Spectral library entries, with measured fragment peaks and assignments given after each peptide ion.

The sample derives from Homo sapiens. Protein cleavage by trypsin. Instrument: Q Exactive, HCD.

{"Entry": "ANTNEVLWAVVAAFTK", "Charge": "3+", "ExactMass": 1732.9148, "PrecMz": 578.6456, "mz_values": [159.092,636.369,120.081,537.299,130.065,248.160,735.431,466.265,395.227,129.102,806.480,136.075,143.118,147.112,171.113,187.086,216.097,242.150,171.149,244.092,186.087,201.124,725.351,190.052,612.262,807.470,611.277,170.060,530.221,141.066,258.123,130.086,175.119,230.149,1471.125,1033.791,1431.325,183.149,185.164,361.225], "intensity_values": [100,43,43,33,33,31,24,20,20,18,17,17,15,15,14,13,11,8,7,7,7,7,7,6,6,6,6,6,6,5,5,5,5,5,4,4,4,4,4,4], "assignment": ["imm. W","y6","imm. F","y5","","y2","y7","y4","y3","y1-H2O","y8","","int AV-CO","y1","int AV","","int NT","int VAA","","int NE","b2","","b7-NH3","","b6-NH3","","b6-H2O","","b5","","int WA","y1-NH3","","y2-H2O","","","","","",""]}
Match confidence: high, 99%